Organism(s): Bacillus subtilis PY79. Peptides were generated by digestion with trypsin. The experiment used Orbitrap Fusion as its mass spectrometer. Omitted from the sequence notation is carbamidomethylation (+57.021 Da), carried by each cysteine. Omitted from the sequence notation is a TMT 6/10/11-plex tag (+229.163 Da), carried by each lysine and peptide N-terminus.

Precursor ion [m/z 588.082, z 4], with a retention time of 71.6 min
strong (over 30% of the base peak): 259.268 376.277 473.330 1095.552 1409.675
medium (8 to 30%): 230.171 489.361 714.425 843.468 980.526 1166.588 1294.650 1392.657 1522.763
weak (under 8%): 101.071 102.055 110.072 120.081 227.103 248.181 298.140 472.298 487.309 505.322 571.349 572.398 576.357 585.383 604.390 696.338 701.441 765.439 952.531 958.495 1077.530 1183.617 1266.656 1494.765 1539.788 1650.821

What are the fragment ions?
m/z 101.071: immonium Q
m/z 102.055: immonium E
m/z 110.072: immonium H
m/z 230.171: tag ion
m/z 376.277: y_1
m/z 472.298: b_2
m/z 473.330: y_2
m/z 585.383: b_3
m/z 696.338: b_10-H2O++
m/z 714.425: b_4
m/z 843.468: b_5
m/z 952.531: a_6
m/z 980.526: b_6
m/z 1095.552: b_7
m/z 1166.588: b_8
m/z 1266.656: a_9
m/z 1294.650: b_9
m/z 1392.657: b_10-NH3
m/z 1409.675: b_10
m/z 1494.765: a_11
m/z 1522.763: b_11
m/z 1650.821: b_12

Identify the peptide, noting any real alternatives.
ELLEEHN[+0.9840]AQDIQIIPK
Posterior probability: 0.98

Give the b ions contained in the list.
b2, b3, b4, b5, b6, b7, b8, b9, b10, b11 and b12.

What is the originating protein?
Pyruvate kinase (pyk, P80885), residues 205 to 220.

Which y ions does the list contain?
y1 and y2.